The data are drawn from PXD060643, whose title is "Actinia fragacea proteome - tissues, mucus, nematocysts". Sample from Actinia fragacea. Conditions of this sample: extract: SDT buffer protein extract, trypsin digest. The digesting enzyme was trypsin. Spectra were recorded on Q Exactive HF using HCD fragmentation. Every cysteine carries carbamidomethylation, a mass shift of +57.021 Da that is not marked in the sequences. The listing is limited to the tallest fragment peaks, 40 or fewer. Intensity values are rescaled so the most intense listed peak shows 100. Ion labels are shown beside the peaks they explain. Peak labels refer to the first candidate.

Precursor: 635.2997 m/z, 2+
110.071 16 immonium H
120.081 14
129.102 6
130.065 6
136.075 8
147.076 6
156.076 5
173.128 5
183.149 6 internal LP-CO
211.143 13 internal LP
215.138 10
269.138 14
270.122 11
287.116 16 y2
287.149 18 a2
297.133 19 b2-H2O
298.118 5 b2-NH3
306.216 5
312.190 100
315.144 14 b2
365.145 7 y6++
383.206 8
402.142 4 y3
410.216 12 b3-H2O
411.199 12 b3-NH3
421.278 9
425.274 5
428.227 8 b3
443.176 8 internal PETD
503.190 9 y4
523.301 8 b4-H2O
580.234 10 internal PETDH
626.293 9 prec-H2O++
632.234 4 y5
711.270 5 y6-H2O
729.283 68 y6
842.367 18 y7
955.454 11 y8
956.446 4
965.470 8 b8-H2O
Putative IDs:
1. QWILPETDHM [99%]
Chemical formula: C57H84N14O17S
Calculated mass: 1268.5860 Da
Precursor error: -0.9 ppm
Intensity explained: 59%
Backbone bonds with an ion: 7 of 9